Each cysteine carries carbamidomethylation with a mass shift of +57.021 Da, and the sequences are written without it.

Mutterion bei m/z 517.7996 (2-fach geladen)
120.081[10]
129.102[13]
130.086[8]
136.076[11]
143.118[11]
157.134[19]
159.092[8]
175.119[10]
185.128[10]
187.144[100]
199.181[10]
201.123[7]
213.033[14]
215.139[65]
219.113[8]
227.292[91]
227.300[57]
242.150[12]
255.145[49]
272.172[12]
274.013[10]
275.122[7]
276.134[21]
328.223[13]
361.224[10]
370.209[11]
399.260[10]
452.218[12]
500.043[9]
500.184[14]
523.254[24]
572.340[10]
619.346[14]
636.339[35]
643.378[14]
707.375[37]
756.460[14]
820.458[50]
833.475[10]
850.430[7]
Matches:
#1 TLLALASM(ox)AK: 99%
Chemical formula: C45H83N11O14S | Precursor error: +0.5 ppm | Share of listed intensity explained: 51% | Bonds covered: 5 of 9 | Precursor neutral mass: 1033.585 Da | Order not fixed by the main ion series: T1-L2, S7-K10
Explained peaks:
| m/z | ion |
|---|---|
| 187.144 | a2 |
| 215.139 | b2 |
| 820.458 | y8 |
| 707.375 | y7 |
| 636.339 | y6 |
| 523.254 | y5 |
| 157.134 | internal LA-28 |
| 643.378 | y7-64 |
| 756.460 | y8-64 |
| 129.102 | y1-18 |
| 328.223 | b3 |
| 452.218 | y4 |
| 399.260 | b4 |
| 572.340 | y6-64 |
| 185.128 | internal LA |
| 130.086 | y1-17 |
| 201.123 | y2-17 |

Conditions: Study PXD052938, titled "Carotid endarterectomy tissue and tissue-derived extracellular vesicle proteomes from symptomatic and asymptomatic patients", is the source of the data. Taxon: Homo sapiens. The proteins underwent trypsin digestion. Mass spectrometer: Orbitrap Exploris 480. Fragmentation method: HCD.